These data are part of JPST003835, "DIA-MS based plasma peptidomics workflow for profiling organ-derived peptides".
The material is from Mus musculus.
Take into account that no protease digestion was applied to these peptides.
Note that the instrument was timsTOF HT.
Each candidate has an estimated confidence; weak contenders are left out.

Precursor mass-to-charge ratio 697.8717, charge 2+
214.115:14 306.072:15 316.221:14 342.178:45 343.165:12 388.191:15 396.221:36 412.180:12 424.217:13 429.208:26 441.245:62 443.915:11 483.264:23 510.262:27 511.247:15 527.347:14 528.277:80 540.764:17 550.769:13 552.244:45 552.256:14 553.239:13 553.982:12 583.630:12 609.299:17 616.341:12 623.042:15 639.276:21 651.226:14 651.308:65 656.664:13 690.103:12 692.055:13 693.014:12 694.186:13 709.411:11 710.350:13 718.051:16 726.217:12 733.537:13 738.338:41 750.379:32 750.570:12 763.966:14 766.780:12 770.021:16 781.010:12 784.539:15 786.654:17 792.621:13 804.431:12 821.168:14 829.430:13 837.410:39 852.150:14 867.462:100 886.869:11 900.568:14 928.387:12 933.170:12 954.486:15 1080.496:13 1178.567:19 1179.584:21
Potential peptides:
1. GGVQVSPPNENVVV (good, 90%)
Modifications: none; Elemental formula: C60H99N17O21; Calculated mass: 1393.7201 Da; Mass error: +6.2 ppm; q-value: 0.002; Neutral mass: 1393.729 Da
Peak assignments:
214.115 14 b3
306.072 15 none
316.221 14 y3
342.178 45 b4
343.165 12 none
388.191 15 none
396.221 36 none
412.180 12 none
424.217 13 b5-NH3
429.208 26 none
441.245 62 b5
443.915 11 none
483.264 23 none
510.262 27 b6-H2O
511.247 15 b6-NH3
527.347 14 none
528.277 80 b6
540.764 17 none
550.769 13 none
552.244 45 none
552.256 14 none
553.239 13 none
553.982 12 none
583.630 12 none
609.299 17 none
616.341 12 none
623.042 15 none
639.276 21 none
651.226 14 none
651.308 65 int. PPNENV
656.664 13 none
690.103 12 none
692.055 13 none
693.014 12 none
694.186 13 none
709.411 11 none
710.350 13 none
718.051 16 none
726.217 12 none
733.537 13 none
738.338 41 none
750.379 32 none
750.570 12 none
763.966 14 none
766.780 12 none
770.021 16 none
781.010 12 none
784.539 15 none
786.654 17 none
792.621 13 none
804.431 12 none
821.168 14 none
829.430 13 none
837.410 39 none
852.150 14 none
867.462 100 y8
886.869 11 none
900.568 14 none
928.387 12 none
933.170 12 none
954.486 15 y9
1080.496 13 none
1178.567 19 b12
1179.584 21 none